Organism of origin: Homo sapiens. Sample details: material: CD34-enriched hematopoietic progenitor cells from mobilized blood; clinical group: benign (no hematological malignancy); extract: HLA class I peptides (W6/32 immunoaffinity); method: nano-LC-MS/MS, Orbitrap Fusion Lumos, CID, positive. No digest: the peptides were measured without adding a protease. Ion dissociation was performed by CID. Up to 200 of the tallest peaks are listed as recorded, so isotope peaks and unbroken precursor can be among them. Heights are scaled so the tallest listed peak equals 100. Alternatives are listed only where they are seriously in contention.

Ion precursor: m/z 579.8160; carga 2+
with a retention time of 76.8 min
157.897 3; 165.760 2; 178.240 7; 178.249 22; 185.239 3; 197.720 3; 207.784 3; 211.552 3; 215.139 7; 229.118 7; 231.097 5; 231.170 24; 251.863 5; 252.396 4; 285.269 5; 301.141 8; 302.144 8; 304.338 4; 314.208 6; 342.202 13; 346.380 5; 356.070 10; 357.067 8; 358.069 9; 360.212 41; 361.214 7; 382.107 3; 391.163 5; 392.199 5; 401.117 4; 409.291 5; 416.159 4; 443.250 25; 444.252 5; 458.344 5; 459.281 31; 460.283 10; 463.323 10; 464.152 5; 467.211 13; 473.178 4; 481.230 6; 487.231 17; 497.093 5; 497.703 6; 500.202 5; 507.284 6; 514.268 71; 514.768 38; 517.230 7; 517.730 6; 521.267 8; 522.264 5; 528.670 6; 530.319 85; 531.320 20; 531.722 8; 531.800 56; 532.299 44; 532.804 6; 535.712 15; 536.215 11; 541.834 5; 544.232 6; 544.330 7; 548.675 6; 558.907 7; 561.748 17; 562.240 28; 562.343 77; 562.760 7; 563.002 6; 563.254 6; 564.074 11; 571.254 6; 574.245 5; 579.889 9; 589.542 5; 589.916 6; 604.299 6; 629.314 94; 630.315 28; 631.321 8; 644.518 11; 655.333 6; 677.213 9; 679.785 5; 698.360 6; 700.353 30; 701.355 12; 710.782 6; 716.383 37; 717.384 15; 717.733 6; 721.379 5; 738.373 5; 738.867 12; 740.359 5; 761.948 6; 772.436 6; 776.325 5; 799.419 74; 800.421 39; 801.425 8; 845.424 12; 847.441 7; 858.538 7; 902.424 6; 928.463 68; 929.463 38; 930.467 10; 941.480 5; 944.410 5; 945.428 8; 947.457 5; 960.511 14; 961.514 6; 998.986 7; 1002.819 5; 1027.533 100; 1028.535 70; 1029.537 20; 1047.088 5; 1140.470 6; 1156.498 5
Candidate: SLLEGEAVEVI
Probability: 99%
PTMs: none | Molecular formula: C51H87N11O19 | Mass error: -0.5 ppm | Share of listed intensity explained: 50% | Backbone bonds with an ion: 7 of 10 | Measured neutral mass: 1157.617 Da | Stretches of unproven order: S1-L3, G5-E6
Fragment ions:
internal VE: 229.12
y2: 231.17
b3: 314.21
y3-H2O: 342.20
y3: 360.21
y3 M+1: 361.21
b4: 443.25
b4 M+1: 444.25
y4: 459.28
y4 M+1: 460.28
y5: 530.32
y5 M+1: 531.32
b6: 629.31
b6 M+1: 630.32
b6 M+2: 631.32
b7: 700.35
b7 M+1: 701.36
y7: 716.38
y7 M+1: 717.38
b8: 799.42
b8 M+1: 800.42
b8 M+2: 801.43
y8: 845.42
b9: 928.46
b9 M+1: 929.46
b9 M+2: 930.47
b10: 1027.53
b10 M+1: 1028.54
b10 M+2: 1029.54